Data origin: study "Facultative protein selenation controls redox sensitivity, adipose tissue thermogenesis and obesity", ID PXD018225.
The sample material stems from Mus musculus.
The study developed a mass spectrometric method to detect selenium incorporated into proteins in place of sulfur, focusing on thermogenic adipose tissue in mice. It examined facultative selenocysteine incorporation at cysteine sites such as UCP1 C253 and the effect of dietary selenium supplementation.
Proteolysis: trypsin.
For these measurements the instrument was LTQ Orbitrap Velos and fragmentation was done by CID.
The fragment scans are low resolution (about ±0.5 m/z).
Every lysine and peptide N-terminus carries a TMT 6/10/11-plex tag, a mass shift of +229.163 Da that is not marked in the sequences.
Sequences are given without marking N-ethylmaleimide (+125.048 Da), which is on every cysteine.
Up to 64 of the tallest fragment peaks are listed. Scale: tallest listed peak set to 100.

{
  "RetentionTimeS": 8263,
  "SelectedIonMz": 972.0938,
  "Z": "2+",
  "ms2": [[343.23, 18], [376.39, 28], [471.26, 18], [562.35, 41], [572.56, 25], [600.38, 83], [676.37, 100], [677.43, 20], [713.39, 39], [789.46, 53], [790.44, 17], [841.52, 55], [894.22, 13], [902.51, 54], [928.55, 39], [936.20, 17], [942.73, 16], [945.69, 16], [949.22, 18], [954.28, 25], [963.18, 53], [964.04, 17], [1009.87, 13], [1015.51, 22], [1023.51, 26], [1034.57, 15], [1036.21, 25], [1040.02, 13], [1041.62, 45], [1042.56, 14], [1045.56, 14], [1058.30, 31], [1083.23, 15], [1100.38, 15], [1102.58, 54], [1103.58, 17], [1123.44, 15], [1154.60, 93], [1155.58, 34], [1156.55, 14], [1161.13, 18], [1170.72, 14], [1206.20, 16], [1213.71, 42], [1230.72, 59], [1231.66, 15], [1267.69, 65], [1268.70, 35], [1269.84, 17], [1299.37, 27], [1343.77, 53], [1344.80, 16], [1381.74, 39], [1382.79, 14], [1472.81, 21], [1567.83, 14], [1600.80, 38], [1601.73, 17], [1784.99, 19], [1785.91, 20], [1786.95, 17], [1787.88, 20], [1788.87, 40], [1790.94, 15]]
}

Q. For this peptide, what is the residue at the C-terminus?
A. Lysine, symbol K.

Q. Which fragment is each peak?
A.
y1 376.39
y2 562.35
y3 676.37
y4 789.46
y5 902.51
y6 1015.51
y7 1102.58
y8 1230.72
y9 1343.77
y10 1472.81
y11 1600.80
b1 343.23
b2 471.26
b3 600.38
b4 713.39
b5 841.52
b6 928.55
b7 1041.62
b8 1154.60
b9 1267.69
b10 1381.74
b11 1567.83
y8-NH3 1213.71
b7-H2O 1023.51
prec-H2O^2 963.18
y3 13C 677.43
y4 13C 790.44
b7 13C 1042.56
y7 13C 1103.58
b8 13C 1155.58
y8 13C 1231.66
b9 13C 1268.70
y9 13C 1344.80
b10 13C 1382.79
y11 13C 1601.73

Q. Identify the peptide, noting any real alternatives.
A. LQEIQSLLINWK
Estimated probability: 99%

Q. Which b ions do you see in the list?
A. b1, b2, b3, b4, b5, b6, b7, b8, b9, b10 and b11.

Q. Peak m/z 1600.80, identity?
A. The peak at m/z 1600.80 is the ion y11, which here means the last 11 residues (QEIQSLLINWK), charge 1+.

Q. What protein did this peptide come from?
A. Pleckstrin homology domain-containing family G member 3 (Plekhg3, Q4VAC9), residues 282 to 293.

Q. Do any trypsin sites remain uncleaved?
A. The peptide contains none.